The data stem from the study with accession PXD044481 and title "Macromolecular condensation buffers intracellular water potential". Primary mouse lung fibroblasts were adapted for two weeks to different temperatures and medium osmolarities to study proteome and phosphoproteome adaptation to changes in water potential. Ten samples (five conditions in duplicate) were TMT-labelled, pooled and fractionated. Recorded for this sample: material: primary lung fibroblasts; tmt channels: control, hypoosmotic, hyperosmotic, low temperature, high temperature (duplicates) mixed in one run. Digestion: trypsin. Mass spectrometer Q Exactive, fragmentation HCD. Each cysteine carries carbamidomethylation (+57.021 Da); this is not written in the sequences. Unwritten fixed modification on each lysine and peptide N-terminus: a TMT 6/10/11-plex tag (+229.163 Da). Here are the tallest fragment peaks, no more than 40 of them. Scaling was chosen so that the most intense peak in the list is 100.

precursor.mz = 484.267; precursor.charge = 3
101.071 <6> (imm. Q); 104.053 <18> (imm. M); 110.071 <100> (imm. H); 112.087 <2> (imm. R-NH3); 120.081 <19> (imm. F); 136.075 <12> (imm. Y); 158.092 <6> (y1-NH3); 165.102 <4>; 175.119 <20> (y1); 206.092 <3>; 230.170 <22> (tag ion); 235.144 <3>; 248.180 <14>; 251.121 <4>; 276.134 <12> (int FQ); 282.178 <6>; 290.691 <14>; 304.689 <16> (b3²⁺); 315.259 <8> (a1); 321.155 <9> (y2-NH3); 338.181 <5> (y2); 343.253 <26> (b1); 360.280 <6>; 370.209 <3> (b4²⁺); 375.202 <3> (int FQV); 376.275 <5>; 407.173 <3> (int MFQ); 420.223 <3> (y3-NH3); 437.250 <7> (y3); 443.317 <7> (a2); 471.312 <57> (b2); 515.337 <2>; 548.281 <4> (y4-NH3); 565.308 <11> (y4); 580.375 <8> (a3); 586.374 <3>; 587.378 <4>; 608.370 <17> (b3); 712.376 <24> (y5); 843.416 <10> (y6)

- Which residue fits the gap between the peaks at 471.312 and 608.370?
  Observed difference: 137.058. Matching residue: histidine (H). Residue mass: 137.059.

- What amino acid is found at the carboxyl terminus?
  R, that is, arginine.

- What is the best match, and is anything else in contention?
  1) LQHMFQVYR (99%)

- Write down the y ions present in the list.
  y1, y2, y3, y4, y5 and y6.

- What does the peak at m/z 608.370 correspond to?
  The peak at m/z 608.370 belongs to b3, i.e. the first 3 residues (LQH), charge 1+.